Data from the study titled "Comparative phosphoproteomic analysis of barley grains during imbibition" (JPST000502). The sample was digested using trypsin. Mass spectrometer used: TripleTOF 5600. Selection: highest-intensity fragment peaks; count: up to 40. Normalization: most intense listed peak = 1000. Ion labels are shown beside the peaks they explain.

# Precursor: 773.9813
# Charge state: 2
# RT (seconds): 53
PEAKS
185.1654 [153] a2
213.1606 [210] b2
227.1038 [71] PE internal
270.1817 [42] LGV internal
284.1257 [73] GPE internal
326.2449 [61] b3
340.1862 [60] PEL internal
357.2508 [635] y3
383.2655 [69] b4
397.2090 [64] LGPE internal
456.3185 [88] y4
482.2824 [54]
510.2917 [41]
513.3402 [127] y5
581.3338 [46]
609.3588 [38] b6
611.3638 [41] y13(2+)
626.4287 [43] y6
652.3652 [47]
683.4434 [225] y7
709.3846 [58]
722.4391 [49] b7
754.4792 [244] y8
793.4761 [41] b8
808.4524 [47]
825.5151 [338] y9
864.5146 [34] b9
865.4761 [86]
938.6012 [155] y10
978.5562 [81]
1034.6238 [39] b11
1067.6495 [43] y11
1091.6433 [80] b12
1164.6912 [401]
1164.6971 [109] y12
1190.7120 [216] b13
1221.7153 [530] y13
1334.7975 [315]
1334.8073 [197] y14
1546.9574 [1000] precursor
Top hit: VILGPELAAGLGVPLK
Match probability: 99%
Modified residues: none | Monoisotopic mass: 1545.9494 Da | Precursor error: -0.9 ppm | Intensity explained: 81% | Backbone bonds with an ion: 12 of 15 | Precursor neutral mass: 1545.948 Da | Order not shown by the fragments: V1-I2, P14-K16